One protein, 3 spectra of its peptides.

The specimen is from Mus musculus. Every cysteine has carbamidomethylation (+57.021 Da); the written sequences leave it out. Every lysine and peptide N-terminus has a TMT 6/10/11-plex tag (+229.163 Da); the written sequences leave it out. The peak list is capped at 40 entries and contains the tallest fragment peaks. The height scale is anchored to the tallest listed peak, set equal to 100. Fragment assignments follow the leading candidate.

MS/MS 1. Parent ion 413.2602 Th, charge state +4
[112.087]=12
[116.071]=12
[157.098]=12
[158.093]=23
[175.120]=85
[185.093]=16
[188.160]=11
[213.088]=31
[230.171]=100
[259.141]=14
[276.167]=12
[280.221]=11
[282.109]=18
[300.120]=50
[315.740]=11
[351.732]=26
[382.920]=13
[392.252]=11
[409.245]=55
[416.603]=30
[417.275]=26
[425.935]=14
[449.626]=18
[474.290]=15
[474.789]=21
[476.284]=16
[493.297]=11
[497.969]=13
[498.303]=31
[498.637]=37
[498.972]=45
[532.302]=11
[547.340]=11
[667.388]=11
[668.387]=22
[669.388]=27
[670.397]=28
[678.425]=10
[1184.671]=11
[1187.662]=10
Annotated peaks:
- 230.171: whole tag
- 175.120: y1
- 409.245: b3++
- 351.732: b2++
- 417.275: y5++
- 158.093: y1-NH3
- 474.789: y6++
- 476.284: y4
- 425.935: b5+++
- 259.141: y2-NH3
- 276.167: y2
- 112.087: R-NH3 immonium
- 392.252: b4+++
- 532.302: y7++
Putative peptide: KDN[Deamidated]KTVTR - confident, 99%

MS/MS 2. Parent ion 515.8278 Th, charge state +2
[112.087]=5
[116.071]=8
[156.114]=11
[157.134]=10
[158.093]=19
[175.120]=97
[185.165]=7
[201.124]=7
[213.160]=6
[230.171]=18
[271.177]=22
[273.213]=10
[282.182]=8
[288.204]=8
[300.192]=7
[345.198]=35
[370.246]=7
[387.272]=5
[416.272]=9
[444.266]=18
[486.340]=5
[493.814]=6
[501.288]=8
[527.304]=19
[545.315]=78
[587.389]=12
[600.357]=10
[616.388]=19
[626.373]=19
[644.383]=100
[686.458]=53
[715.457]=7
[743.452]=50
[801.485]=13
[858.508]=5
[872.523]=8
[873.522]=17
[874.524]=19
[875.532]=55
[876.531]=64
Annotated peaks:
- 644.383: b4
- 175.120: y1
- 545.315: b3
- 686.458: y6
- 743.452: b5
- 345.198: b1
- 271.177: y2-NH3
- 616.388: a4
- 527.304: b3-H2O
- 626.373: b4-H2O
- 158.093: y1-NH3
- 444.266: b2
- 230.171: whole tag
- 587.389: y5
- 416.272: a2
- 282.182: int(VTV-H2O)
- 288.204: y2
- 370.246: y3-NH3
- 715.457: a5
- 185.165: int(VL-CO)
- 300.192: int(VTV)
- 201.124: int(VT)
- 213.160: int(VL)
- 486.340: y4
- 112.087: R-NH3 immonium
- 387.272: y3
Putative peptide: N[Deamidated]VTVVLR - confident, 99%

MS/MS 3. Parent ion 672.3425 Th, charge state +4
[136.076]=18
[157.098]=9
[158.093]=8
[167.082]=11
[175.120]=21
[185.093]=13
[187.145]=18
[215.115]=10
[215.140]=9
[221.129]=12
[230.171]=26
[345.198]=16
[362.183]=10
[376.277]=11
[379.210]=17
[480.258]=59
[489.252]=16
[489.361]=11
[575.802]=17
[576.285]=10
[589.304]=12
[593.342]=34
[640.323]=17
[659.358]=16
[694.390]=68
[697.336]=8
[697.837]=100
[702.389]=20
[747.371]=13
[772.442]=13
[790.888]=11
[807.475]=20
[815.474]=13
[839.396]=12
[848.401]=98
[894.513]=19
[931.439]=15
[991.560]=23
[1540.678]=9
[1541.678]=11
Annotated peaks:
- 697.837: b9++
- 848.401: b12++
- 694.390: y6
- 480.258: y4
- 593.342: y5
- 230.171: whole tag
- 991.560: y9
- 175.120: y1
- 807.475: y7
- 894.513: y8
- 187.145: int(LT-CO)
- 640.323: b8++
- 379.210: y3
- 575.802: b7++
- 489.252: b3
- 659.358: int(GKEN[Deamidated])
- 345.198: b1
- 931.439: b14-H2O++
- 185.093: int(PS)
- 747.371: b10++
- 839.396: b12-H2O++
- 167.082: int(PS-H2O)
- 790.888: b11++
- 215.115: y2-NH3
- 362.183: y3-NH3
- 576.285: b4
- 215.140: int(LT)
- 157.098: int(PS-CO)
- 158.093: y1-NH3
Putative peptide: N[Deamidated]GSSCGKEN[Deamidated]VSDPSLTITFGR - confident, 99%

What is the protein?
Lysosome-associated membrane glycoprotein 1 (Lamp1, P11438).

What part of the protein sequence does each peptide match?
NGSSCGKENVSDPSLTITFGR (70-90), NVTVVLR (159-165), KDNKTVTR (238-245).

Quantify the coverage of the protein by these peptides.
36 of the 406 residues, or 9%.